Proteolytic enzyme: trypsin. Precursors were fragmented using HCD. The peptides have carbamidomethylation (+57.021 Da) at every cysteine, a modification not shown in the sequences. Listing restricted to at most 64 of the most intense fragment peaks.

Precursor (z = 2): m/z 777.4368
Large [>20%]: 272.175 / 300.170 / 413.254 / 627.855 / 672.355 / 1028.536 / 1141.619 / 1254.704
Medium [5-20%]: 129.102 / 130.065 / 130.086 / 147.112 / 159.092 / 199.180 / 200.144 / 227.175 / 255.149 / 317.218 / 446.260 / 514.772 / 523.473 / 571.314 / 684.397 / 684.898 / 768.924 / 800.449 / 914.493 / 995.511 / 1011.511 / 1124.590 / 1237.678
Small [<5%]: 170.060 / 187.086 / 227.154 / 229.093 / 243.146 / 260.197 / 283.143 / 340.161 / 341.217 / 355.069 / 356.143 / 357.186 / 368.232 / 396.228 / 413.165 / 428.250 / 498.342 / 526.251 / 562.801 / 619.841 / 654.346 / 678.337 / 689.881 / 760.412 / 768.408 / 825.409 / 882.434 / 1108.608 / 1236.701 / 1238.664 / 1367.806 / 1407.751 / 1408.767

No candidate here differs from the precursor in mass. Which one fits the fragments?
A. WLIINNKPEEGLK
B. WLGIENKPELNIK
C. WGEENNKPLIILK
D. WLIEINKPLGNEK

WLIINNKPEEGLK, labeled A. Totals of matched b and y ions: 18 for A, 9 for B, 5 for C and 10 for D.

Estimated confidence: very strong, 99%
Assignments: 147.112 is y1; 260.197 is y2; 317.218 is y3; 446.260 is y4; 672.355 is y6; 800.449 is y7; 914.493 is y8; 1028.536 is y9; 514.772 is y9^2; 1141.619 is y10; 571.314 is y10^2; 1254.704 is y11; 627.855 is y11^2; 684.397 is y12^2; 300.170 is b2; 413.254 is b3; 1108.608 is b9; 1407.751 is b12; 129.102 is y1-H2O; 130.086 is y1-NH3; 428.250 is y4-H2O; 654.346 is y6-H2O; 1011.511 is y9-NH3; 1124.590 is y10-NH3; 562.801 is y10-NH3^2; 1236.701 is y11-H2O; 272.175 is a2; 768.924 is precursor-NH3^2; 199.180 is internal LI-CO; 227.175 is internal LI; 229.093 is internal NN; 243.146 is internal NK; 341.217 is internal IIN; 356.143 is internal PEE; 357.186 is internal NNK; 413.165 is internal PEEG; 526.251 is internal PEEGL; 159.092 is W immonium; 684.898 is y12^2 13C